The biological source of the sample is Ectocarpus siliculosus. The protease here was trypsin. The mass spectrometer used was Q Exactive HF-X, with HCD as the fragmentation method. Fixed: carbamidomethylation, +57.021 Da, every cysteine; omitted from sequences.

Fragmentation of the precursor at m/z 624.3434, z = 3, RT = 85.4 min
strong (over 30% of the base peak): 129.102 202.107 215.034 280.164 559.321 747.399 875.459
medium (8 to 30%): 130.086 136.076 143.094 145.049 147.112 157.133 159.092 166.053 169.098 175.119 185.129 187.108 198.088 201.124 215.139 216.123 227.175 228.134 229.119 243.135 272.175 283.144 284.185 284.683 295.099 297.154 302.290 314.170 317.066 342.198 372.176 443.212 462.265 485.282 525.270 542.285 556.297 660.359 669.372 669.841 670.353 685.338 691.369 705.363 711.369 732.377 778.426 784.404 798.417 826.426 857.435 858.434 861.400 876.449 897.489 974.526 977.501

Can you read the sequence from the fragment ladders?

The precursor m/z of 624.3434 at charge 3+ translates to a neutral mass of 1870.008 Da.

Start at 19.018 (water plus a proton) and follow the y series from the C-terminus:
y1 175.119: +156.101 = R
y(n) 462.265: +287.146 = possibly M + R, or T + W (order not shown)
y(n) 559.321: +97.056 = P
y(n) 660.359: +101.038 = T
y(n) 747.399: +87.040 = S
y(n) 875.459: +128.060 = Q
y(n) 974.526: +99.067 = V
Beyond the last y ion, up to the whole peptide (MH+): 896.49 = a stretch of undetermined residues

Beginning at a proton (1.007), read the b ions from the N-terminus:
b2 185.129: +184.122 = possibly A + L/I (order not shown)
b3 314.170: +129.041 = E
b4 443.212: +129.042 = E
b5 556.297: +113.085 = L/I
b6 669.372: +113.075 = L/I
b7 798.417: +129.045 = E
b8 897.489: +99.072 = V

Together the steps give <gap 184.122>EELLEVVQSTP<gap 287.146>R, with each open stretch written as its mass. L stands for leucine or isoleucine, which have the same mass.

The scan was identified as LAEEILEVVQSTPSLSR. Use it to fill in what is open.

- LA: calculated 184.121, observed 184.122
- SLS: calculated 287.148, observed 287.146
The whole peptide comes to 1870.005 Da, against 1870.008 measured.

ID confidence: secure, 99%
Fragment assignments: 559.321 y5; 747.399 y7; 875.459 y8; 280.164 y5(2+); 660.359 y6; 185.129 b2; 798.417 b7; 443.212 b4; 858.434 y8-NH3; 157.133 a2; 556.297 b5; 175.119 y1; 243.135 int EI; 974.526 y9; 215.139 int EI-CO; 201.124 int SL; 227.175 int IL; 669.372 b6; 462.265 y4; 897.489 b8; 542.285 y5-NH3; 229.119 int EV; 314.170 b3; 372.176 int EEI; 857.435 y8-H2O; 228.134 int VQ